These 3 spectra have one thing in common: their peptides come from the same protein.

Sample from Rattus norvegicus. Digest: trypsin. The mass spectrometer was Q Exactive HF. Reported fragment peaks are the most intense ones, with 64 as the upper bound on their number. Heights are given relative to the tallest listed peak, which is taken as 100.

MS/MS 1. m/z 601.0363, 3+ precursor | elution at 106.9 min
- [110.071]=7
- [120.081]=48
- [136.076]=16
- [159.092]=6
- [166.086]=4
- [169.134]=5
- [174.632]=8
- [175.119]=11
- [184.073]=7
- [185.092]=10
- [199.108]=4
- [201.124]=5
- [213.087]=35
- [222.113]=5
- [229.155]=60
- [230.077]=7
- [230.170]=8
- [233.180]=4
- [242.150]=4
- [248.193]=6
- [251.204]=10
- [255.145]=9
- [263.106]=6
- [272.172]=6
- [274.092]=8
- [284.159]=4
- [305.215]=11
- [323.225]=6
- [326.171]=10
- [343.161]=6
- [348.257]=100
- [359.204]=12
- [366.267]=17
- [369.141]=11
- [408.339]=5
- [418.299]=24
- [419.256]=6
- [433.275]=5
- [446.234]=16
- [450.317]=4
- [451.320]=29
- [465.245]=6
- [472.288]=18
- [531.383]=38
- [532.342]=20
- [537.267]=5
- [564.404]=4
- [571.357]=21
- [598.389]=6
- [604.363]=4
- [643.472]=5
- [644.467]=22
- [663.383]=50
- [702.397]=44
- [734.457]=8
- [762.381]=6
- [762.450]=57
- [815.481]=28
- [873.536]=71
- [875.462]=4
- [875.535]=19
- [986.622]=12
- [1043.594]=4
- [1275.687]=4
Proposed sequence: (tmtpro)-LLLNDLLMVLSPR 0.99
Fragment annotation: 873.536 [b5], 702.397 [y6], 531.383 [b2], 815.481 [y7], 418.299 [b1], 644.467 [b3], 571.357 [y5], 472.288 [y4], 359.204 [y3], 986.622 [b6], 305.215 [whole tag], 175.119 [y1], 255.145 [y2-NH3], 343.161 [internal LND], 272.172 [y2], 1043.594 [y9]

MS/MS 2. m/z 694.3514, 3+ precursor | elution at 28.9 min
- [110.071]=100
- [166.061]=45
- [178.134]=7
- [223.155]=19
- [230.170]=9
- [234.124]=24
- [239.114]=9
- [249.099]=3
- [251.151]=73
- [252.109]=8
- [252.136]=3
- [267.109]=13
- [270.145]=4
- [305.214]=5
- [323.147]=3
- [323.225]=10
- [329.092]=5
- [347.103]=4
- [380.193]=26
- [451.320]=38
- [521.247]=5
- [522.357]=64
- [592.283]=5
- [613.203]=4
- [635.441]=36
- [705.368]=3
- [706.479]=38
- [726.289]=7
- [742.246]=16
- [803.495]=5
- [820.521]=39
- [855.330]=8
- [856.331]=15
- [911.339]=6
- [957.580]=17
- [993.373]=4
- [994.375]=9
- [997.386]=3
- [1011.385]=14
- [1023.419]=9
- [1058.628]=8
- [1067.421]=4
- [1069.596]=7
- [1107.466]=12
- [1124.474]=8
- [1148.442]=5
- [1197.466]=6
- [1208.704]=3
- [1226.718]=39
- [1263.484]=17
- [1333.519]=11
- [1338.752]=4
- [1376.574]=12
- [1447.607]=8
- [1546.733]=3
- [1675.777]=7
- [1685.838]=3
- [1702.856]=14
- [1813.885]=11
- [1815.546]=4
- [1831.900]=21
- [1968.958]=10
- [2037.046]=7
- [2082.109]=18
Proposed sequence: IHEGC(cam)EEPATHNALAK(tmtpro) 0.99
Fragment annotation: 110.071 [imm(H)], 251.151 [b2], 522.357 [y2], 1226.718 [y9], 820.521 [y5], 706.479 [y4], 451.320 [y1], 635.441 [y3], 380.193 [b3], 223.155 [a2], 957.580 [y6], 267.109 [internal HE], 1813.885 [y14-NH3], 239.114 [internal TH], 1023.419 [b9], 1058.628 [y7], 855.330 [b7], 1124.474 [b10], 252.109 [internal HN], 726.289 [b6], 521.247 [internal PATHN], 592.283 [internal PATHNA], 305.214 [whole tag], 803.495 [y5-NH3], 329.092 [internal EGC(cam)-H2O], 347.103 [internal EGC(cam)], 270.145 [internal PAT], 249.099 [internal HE-H2O], 252.136 [internal PAT-H2O], 323.147 [internal HNA], 1208.704 [y9-H2O]

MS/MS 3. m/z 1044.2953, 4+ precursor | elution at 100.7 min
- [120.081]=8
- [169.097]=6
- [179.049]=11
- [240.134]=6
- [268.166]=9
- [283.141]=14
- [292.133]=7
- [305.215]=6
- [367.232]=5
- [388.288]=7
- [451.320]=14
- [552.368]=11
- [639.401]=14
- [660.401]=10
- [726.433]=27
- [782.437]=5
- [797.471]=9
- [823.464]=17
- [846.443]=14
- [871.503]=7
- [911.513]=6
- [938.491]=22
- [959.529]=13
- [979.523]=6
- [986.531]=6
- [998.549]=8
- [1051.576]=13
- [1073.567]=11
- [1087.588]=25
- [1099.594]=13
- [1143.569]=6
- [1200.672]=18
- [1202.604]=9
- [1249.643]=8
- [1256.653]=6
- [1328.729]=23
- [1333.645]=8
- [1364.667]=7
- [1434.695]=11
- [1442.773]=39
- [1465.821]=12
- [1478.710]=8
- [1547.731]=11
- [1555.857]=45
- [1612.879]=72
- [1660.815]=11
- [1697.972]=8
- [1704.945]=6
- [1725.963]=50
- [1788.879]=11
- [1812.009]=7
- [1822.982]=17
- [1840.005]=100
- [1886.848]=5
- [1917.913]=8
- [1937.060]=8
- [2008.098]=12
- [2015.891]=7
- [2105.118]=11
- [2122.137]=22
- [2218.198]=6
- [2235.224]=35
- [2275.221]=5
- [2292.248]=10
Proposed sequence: (tmtpro)-FQEHLQLQNLGINPANIGFSTLTMESDK(tmtpro)FIC(cam) 0.99
Fragment annotation: 1840.005 [b13], 1612.879 [b11], 1725.963 [b12], 1555.857 [b10], 1442.773 [b9], 2235.224 [b17], 1087.588 [b6], 1328.729 [b8], 2122.137 [b16], 1200.672 [b7], 1822.982 [b13-NH3], 846.443 [b4], 283.141 [internal NPA], 959.529 [b5], 2008.098 [b15], 179.049 [y1], 1434.695 [y9], 1073.567 [y6], 2105.118 [b16-NH3], 2292.248 [b18], 1202.604 [y7], 1937.060 [b14], 1697.972 [a12], 120.081 [imm(F)], 1333.645 [y8], 871.503 [y4], 1812.009 [a13], 292.133 [y2], 305.215 [whole tag], 986.531 [y5], 169.097 [internal PA], 2218.198 [b17-NH3], 782.437 [internal SDK(tmtpro)F], 2275.221 [b18-NH3]

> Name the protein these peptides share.
Clathrin heavy chain 1 (Cltc, P11442).